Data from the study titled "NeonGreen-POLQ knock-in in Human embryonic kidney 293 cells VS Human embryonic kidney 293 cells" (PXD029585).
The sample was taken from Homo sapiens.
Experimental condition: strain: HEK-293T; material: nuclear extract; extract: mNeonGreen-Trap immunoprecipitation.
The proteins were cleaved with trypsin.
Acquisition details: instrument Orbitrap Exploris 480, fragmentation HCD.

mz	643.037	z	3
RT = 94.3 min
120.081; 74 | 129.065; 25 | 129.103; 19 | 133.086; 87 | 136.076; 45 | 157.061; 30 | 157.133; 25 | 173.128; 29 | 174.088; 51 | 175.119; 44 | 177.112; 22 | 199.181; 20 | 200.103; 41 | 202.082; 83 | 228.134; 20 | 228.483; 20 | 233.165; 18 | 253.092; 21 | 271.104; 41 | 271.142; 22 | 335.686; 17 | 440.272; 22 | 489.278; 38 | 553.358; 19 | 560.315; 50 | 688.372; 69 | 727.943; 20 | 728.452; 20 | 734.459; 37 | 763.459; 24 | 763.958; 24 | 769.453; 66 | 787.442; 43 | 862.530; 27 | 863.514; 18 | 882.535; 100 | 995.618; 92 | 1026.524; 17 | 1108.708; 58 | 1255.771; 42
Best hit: NSSLAGAAFLLLCLLHKR (0.99)
Modified residues: none | Chemical formula: C87H147N25O22S | Calculated monoisotopic mass: 1926.0873 Da | Organism: Homo sapiens
Identified fragments:
120.081; 74 imm F | 129.065; 25 AG internal | 129.103; 19 ? | 133.086; 87 ? | 136.076; 45 ? | 157.061; 30 ? | 157.133; 25 ? | 173.128; 29 ? | 174.088; 51 a2 | 175.119; 44 y1 | 177.112; 22 ? | 199.181; 20 ? | 200.103; 41 AGA internal | 202.082; 83 b2 | 228.134; 20 ? | 228.483; 20 ? | 233.165; 18 ? | 253.092; 21 ? | 271.104; 41 b3-H2O | 271.142; 22 AGAA internal | 335.686; 17 ? | 440.272; 22 y3 | 489.278; 38 ? | 553.358; 19 y4 | 560.315; 50 ? | 688.372; 69 ? | 727.943; 20 y13^2 | 728.452; 20 ? | 734.459; 37 ? | 763.459; 24 y14^2 | 763.958; 24 y14^2 13C | 769.453; 66 y6 | 787.442; 43 ? | 862.530; 27 ? | 863.514; 18 y16^2 | 882.535; 100 y7 | 995.618; 92 y8 | 1026.524; 17 ? | 1108.708; 58 y9 | 1255.771; 42 y10